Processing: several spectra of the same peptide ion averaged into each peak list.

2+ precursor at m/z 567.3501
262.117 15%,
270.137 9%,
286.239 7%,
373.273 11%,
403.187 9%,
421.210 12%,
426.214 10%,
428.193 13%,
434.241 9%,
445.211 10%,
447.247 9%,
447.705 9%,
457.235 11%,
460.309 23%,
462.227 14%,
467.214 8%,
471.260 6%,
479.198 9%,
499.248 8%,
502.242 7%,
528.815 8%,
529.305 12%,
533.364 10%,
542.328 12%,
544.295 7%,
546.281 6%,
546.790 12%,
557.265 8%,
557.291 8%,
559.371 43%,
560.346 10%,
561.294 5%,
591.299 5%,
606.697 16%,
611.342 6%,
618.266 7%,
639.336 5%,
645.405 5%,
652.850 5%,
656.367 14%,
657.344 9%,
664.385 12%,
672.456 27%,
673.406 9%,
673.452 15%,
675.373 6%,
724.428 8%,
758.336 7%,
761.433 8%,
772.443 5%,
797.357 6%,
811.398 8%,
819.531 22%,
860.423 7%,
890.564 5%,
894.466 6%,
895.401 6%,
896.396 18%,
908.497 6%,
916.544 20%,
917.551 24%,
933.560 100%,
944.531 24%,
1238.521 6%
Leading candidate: SINFLVSLLK
Assignment confidence: confident
Not ruled out: none in contention
Chemical formula: C54H92N12O14 | Theoretical neutral mass: 1132.6856 Da | Share of listed intensity explained: 42% | Order taken from the database: S1-I2, L8-K10
Assignments: {"y3": 373.273, "b4-NH3": 445.211, "int. FLVS": 447.247, "y4": 460.309, "b4": 462.227, "b5-H2O": 557.291, "y5": 559.371, "b6-H2O": 656.367, "b6-NH3": 657.344, "y6": 672.456, "y6 isotope": 673.452, "y7": 819.531, "y8-NH3": 916.544, "y8": 933.560}

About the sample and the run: Organism: Zea mays. Ion dissociation was performed by CID.